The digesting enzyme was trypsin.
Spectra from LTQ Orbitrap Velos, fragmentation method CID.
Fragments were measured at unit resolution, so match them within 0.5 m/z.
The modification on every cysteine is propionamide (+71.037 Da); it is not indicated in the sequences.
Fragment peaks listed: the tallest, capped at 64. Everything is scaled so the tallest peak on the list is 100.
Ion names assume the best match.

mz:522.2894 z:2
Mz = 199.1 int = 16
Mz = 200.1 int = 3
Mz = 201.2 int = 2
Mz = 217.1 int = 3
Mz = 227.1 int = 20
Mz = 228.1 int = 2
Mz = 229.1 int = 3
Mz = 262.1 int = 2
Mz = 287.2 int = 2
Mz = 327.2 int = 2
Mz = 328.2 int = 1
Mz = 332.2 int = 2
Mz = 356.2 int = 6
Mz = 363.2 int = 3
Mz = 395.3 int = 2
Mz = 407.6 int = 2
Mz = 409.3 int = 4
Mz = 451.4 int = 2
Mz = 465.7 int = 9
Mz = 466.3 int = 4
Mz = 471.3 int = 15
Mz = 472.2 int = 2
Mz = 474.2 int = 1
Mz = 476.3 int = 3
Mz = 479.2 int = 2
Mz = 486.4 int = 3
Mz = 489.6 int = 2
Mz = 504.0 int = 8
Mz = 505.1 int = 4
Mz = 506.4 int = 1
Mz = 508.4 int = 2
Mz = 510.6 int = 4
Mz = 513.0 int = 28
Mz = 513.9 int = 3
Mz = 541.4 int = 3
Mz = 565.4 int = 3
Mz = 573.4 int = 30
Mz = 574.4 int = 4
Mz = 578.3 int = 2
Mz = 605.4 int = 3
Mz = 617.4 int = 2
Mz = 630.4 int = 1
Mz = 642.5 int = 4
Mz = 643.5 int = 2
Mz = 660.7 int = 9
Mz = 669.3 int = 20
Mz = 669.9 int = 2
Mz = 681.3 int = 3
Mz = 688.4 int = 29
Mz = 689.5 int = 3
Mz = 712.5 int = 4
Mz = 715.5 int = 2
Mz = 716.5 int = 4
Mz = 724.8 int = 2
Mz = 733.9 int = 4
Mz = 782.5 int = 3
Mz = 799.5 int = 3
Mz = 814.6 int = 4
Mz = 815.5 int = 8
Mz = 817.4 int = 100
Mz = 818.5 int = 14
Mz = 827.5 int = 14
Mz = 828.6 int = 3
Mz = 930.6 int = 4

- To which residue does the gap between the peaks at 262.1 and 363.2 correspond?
  The spacing comes out at 101.1. That corresponds to threonine (T), residue mass 101.0.

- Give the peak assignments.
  [(199.1, "a2+"), (227.1, "b2+"), (262.1, "y2+"), (356.2, "b3+"), (363.2, "y3+"), (409.3, "y7++"), (465.7, "y8++"), (471.3, "b4+"), (472.2, "b4+ iso1"), (476.3, "y4+"), (573.4, "y5+"), (574.4, "y5+ iso1"), (681.3, "b6+"), (688.4, "y6+"), (689.5, "y6+ iso1"), (782.5, "b7+"), (799.5, "y7-H2O+"), (817.4, "y7+"), (818.5, "y7+ iso1"), (930.6, "y8+")]

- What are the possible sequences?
  LLEDPLTSR 99%